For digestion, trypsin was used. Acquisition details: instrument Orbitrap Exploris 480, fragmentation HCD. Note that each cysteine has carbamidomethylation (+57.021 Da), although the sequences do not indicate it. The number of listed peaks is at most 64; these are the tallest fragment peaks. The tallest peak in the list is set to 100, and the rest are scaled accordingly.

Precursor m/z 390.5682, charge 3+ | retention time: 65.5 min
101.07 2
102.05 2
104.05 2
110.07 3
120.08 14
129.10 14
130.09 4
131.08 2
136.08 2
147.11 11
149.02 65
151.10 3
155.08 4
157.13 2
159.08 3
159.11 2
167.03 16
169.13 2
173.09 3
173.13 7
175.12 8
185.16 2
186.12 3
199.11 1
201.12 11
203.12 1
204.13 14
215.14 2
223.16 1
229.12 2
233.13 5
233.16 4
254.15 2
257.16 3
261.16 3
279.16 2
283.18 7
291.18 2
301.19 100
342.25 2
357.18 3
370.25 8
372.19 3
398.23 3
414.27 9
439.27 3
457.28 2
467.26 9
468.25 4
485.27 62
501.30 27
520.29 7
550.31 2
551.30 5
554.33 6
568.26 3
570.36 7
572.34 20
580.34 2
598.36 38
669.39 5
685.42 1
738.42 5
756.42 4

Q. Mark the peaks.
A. 147.11 y1, 204.13 y2, 301.19 y3, 151.10 y3++, 414.27 y4, 501.30 y5, 572.34 y6, 685.42 y7, 186.12 b2, 257.16 b3, 370.25 b4, 485.27 b5, 598.36 b6, 669.39 b7, 756.42 b8, 129.10 y1-H2O, 130.09 y1-NH3, 283.18 y3-H2O, 554.33 y6-H2O, 120.08 b3-H2O++, 467.26 b5-H2O, 468.25 b5-NH3, 580.34 b6-H2O, 738.42 b8-H2O, 342.25 a4, 457.28 a5, 570.36 a6, 131.08 internal AS-CO, 155.08 internal PG, 159.08 internal AS, 173.13 internal SL-CO, 201.12 internal SL, 229.12 internal LD, 357.18 internal GALD

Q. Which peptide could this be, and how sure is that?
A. KGALDIASLPGK (almost certain)